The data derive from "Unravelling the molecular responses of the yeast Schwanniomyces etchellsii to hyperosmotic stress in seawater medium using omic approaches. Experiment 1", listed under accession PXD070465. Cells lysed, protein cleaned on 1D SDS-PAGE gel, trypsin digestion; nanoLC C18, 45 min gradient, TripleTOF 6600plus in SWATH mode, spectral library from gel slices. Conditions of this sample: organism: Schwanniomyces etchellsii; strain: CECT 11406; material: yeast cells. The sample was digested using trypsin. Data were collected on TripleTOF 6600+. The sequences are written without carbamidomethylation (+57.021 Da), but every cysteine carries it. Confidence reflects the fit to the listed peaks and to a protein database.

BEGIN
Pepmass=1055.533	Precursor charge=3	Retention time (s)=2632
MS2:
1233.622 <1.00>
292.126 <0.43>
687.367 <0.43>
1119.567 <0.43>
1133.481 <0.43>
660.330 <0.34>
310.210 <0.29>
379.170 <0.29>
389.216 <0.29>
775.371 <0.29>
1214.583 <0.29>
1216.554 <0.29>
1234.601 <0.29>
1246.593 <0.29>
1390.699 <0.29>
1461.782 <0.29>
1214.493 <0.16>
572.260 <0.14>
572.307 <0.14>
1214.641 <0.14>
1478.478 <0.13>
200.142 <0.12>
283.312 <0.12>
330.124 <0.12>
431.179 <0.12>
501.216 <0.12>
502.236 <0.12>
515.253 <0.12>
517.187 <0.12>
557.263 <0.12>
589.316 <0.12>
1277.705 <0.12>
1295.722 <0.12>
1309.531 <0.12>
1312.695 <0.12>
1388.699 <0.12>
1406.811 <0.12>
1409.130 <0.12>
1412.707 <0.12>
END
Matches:
1. QYSPLSAEEQVPVIYAGVNGFLDNIAVDR (0.60)
2. something unlisted (0.40)
Peaks accounted for: [(389.216, "y3"), (687.367, "y6"), (1119.567, "y10"), (1233.622, "y11"), (292.126, "b2"), (1133.481, "b10"), (572.260, "b5-NH3"), (1214.583, "b11-H2O"), (310.210, "int. PVI"), (330.124, "int. AEE")]